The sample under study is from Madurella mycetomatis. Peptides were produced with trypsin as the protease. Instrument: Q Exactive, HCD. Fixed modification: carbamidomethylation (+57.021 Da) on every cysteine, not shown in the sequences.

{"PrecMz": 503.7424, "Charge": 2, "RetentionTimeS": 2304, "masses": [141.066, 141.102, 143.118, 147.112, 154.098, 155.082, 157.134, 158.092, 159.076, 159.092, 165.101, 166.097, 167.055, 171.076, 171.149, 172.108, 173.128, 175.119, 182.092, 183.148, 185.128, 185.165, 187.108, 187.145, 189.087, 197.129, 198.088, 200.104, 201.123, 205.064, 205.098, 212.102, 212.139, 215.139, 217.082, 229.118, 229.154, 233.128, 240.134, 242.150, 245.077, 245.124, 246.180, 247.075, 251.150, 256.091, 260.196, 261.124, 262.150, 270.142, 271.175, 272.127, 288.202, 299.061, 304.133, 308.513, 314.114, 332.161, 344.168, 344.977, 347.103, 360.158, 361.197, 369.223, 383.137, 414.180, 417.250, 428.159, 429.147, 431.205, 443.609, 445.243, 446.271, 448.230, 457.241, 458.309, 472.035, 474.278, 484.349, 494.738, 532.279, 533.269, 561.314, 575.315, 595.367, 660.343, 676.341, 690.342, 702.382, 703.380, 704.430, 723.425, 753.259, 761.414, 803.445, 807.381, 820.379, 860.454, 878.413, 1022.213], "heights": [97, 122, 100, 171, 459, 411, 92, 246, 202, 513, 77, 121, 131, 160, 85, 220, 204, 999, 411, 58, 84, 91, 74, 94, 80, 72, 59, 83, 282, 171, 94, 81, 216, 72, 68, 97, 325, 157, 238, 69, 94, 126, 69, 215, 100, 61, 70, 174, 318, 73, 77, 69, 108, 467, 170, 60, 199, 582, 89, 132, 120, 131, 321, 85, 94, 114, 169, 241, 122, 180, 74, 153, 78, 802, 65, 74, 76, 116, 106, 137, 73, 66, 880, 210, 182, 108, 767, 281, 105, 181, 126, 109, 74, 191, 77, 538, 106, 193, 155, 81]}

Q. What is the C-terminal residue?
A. R, arginine.

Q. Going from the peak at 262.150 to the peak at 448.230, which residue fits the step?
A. The spacing comes out at 186.080. That corresponds to tryptophan (W), residue mass 186.079.

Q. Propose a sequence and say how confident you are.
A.
* QAMDIWSR [near certain]

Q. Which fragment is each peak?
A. 175.119 is y1, 561.314 is y4, 448.230 is y3, 676.341 is y5, 807.381 is y6, 159.092 is immonium W, 182.092 is b2-H2O, 262.150 is y2, 158.092 is y1-NH3, 428.159 is b4-H2O, 172.108 is a2, 314.114 is b3-NH3, 431.205 is y3-NH3, 878.413 is y7, 494.738 is parent-H2O²⁺, 360.158 is internal MDI, 245.124 is y2-NH3, 429.147 is b4-NH3, 200.104 is b2